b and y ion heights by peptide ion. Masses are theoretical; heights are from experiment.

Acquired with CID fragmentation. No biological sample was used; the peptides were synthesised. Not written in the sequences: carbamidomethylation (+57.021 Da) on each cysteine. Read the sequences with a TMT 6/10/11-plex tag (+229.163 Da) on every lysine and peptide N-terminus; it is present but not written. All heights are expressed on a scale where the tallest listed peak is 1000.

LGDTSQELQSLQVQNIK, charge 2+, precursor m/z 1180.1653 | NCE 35
343.2543 [50][b1+] 376.2757 [360][y1+] 400.2757 [20][b2+] 489.3598 [250][y2+]
515.3027 [1000][b3+] 603.4027 [370][y3+] 616.3503 [110][b4+] 703.3824 [120][b5+]
731.4613 [490][y4+] 764.9484 [10][y11++] 828.9777 [30][y12++] 830.5297 [450][y5+]
831.4410 [500][b6+] 958.5883 [700][y6+] 960.4836 [820][b7+] 1071.6724 [340][y7+]
1073.5676 [710][b8+] 1158.7043 [690][y8+] 1201.6262 [690][b9+] 1286.7629 [380][y9+]
1288.6582 [260][b10+] 1399.8470 [460][y10+] 1401.7423 [350][b11+] 1528.8896 [220][y11+]
1529.8009 [630][b12+] 1628.8693 [500][b13+] 1656.9482 [70][y12+] 1743.9802 [50][y13+]
1756.9279 [250][b14+] 1845.0280 [550][y14+] 1870.9708 [240][b15+] 1960.0548 [60][y15+]
1984.0548 [350][b16+]

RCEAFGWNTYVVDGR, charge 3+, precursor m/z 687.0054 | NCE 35
232.1404 [170][y2+] 338.1759 [20][b3++] 347.1674 [20][y3+] 373.6945 [10][b4++]
446.2358 [30][y4+] 447.2287 [30][b5++] 475.7394 [40][b6++] 545.3042 [70][y5+]
546.3019 [20][b2+] 555.2723 [40][y9++] 568.7791 [50][b7++] 625.8005 [140][b8++]
657.3173 [20][y11++] 675.3445 [60][b3+] 676.3244 [60][b9++] 708.3675 [70][y6+]
746.3817 [20][b4+] 757.8560 [130][b10++] 807.3903 [140][b11++] 809.4152 [70][y7+]
856.9244 [70][b12++] 893.4501 [30][b5+] 914.4379 [1000][b13++] 923.4581 [60][y8+]
942.9487 [50][b14++] 950.4716 [100][b6+] 1136.5509 [20][b7+] 1166.5588 [10][y10+]
1250.5938 [10][b8+]

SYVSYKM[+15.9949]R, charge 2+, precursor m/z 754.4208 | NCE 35
317.2022 [438][b1+] 322.1544 [94][y2+] 465.2574 [31][y5++] 480.2656 [625][b2+]
514.7916 [250][y6++] 579.3340 [1000][b3+] 593.8472 [125][b6++] 596.3233 [219][y7++]
666.3660 [719][b4+] 667.3649 [625][b7++] 679.4122 [344][y3+] 829.4293 [250][b5+]
842.4756 [156][y4+] 929.5076 [719][y5+] 1028.5760 [344][y6+] 1186.6873 [312][b6+]
1191.6394 [344][y7+] 1333.7227 [312][b7+]

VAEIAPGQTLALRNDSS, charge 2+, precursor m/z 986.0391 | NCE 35
329.2386 [184][b1+] 400.2757 [197][b2+] 529.3184 [842][b3+] 578.2529 [53][y5+]
642.4024 [645][b4+] 691.3369 [53][y6+] 713.4395 [869][b5+] 762.3741 [79][y7+]
775.4668 [132][b13++] 810.4922 [26][b6+] 832.4883 [39][b14++] 867.5137 [39][b7+]
875.4581 [53][y8+] 890.0018 [934][b15++] 933.5178 [224][b16++] 976.5058 [66][y9+]
995.5723 [53][b8+] 1096.6200 [39][b9+] 1104.5643 [26][y10+] 1161.5858 [92][y11+]
1209.7041 [53][b10+] 1258.6385 [1000][y12+] 1280.7412 [66][b11+] 1329.6757 [447][y13+]
1393.8252 [53][b12+] 1442.7598 [224][y14+] 1571.8024 [92][y15+] 1642.8395 [211][y16+]

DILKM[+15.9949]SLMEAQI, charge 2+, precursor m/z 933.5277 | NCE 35
345.1971 [113][b1+] 458.2812 [48][b2+] 571.3653 [65][b3+] 581.8489 [32][b6++]
591.2807 [16][y5+] 638.3910 [129][b7++] 704.3647 [210][y6+] 768.4325 [742][b9++]
803.9510 [758][b10++] 867.9803 [1000][b11++] 1075.6586 [32][b5+] 1162.6906 [32][b6+]
1275.7747 [65][b7+] 1295.6901 [48][y9+] 1406.8152 [32][b8+] 1408.7742 [32][y10+]
1521.8582 [65][y11+] 1535.8578 [16][b9+] 1606.8949 [48][b10+]

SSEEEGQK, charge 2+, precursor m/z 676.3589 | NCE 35
317.2022 [160][b1+] 376.2757 [430][y1+] 404.2343 [140][b2+] 474.7454 [10][y6++]
504.3343 [130][y2+] 518.2614 [20][y7++] 533.2769 [450][b3+] 561.3558 [1000][y3+]
662.3195 [500][b4+] 690.3984 [470][y4+] 791.3621 [800][b5+] 819.4410 [470][y5+]
848.3835 [160][b6+] 948.4836 [240][y6+] 976.4421 [320][b7+] 1035.5156 [340][y7+]

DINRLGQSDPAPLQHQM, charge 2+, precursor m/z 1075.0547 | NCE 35
345.1971 [20][b1+] 415.1758 [40][y3+] 543.2344 [20][y4+] 614.8278 [40][b9++]
728.4252 [20][b4+] 753.3712 [210][y6+] 803.9412 [10][b13++] 824.4083 [20][y7+]
841.5093 [20][b5+] 846.4177 [10][y15++] 867.9705 [80][b14++] 898.5308 [20][b6+]
902.9598 [110][y16++] 921.4611 [570][y8+] 936.4999 [110][b15++] 1000.5292 [210][b16++]
1026.5894 [40][b7+] 1036.4880 [30][y9+] 1113.6213 [20][b8+] 1123.5200 [10][y10+]
1228.6483 [1000][b9+] 1308.6001 [20][y12+] 1325.7010 [10][b10+] 1396.7382 [110][b11+]
1421.6842 [10][y13+] 1606.8750 [20][b13+] 1734.9336 [40][b14+] 1804.9122 [20][y16+]

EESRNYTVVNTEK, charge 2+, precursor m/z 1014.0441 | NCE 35
359.2128 [80][b1+] 376.2757 [360][y1+] 459.7765 [40][y6++] 488.2554 [130][b2+]
504.7510 [10][b6++] 505.3183 [110][y2+] 575.2874 [30][b3+] 604.8091 [40][b8++]
606.3660 [180][y3+] 654.3433 [20][b9++] 711.3647 [50][b10++] 720.4089 [420][y4+]
726.9041 [30][y10++] 731.3885 [120][b4+] 761.8886 [90][b11++] 770.4200 [1000][y11++]
819.4774 [400][y5+] 826.4099 [310][b12++] 834.9413 [660][y12++] 845.4315 [100][b5+]
918.5458 [190][y6+] 1019.5934 [40][y7+] 1109.5425 [60][b7+] 1182.6567 [150][y8+]
1208.6108 [150][b8+] 1296.6997 [160][y9+] 1307.6793 [210][b9+] 1421.7222 [130][b10+]
1452.8008 [20][y10+] 1522.7699 [80][b11+] 1539.8329 [70][y11+] 1651.8125 [270][b12+]
1668.8755 [40][y12+]

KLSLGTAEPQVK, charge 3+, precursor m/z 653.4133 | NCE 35
350.7597 [120][b2++] 376.2757 [170][y1+] 394.2757 [50][b3++] 450.8178 [40][b4++]
475.3441 [110][y2+] 479.3285 [50][b5++] 501.2951 [40][y7++] 529.8524 [130][b6++]
565.3709 [140][b7++] 586.3478 [60][y9++] 587.4281 [60][b1+] 603.4027 [60][y3+]
629.8922 [1000][b8++] 678.4186 [80][b9++] 700.4555 [420][y4+] 742.4479 [50][b10++]
787.5442 [40][b3+] 791.9821 [100][b11++] 829.4981 [40][y5+] 900.5352 [280][y6+]
1058.6974 [30][b6+] 1129.7345 [20][b7+] 1258.7205 [80][y10+]